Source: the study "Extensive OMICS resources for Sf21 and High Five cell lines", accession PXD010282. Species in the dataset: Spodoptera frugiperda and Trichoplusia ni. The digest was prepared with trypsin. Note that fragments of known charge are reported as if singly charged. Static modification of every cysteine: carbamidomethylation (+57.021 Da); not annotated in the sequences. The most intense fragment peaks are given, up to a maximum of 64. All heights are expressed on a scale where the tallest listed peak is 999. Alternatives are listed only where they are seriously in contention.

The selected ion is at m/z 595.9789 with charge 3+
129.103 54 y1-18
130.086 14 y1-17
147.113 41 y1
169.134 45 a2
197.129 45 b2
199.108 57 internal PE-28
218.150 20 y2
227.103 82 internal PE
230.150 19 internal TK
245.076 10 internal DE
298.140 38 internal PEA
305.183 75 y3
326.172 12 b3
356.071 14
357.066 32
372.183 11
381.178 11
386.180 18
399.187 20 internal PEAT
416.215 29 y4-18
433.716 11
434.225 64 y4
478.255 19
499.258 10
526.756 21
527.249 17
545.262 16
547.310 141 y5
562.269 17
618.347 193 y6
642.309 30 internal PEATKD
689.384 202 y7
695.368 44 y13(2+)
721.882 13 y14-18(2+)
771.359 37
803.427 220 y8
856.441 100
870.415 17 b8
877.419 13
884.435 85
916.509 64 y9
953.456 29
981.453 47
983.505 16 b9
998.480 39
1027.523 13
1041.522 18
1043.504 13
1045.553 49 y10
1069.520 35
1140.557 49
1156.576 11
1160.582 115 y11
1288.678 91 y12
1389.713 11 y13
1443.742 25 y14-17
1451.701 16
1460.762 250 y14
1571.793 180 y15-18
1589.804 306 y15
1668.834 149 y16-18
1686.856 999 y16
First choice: VPEATKDELNAALESAK [0.99]
Precursor mass error: -0.4 ppm | Explained intensity: 84% | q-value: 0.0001 | Precursor neutral mass: 1784.915 Da | Order not shown by the fragments: none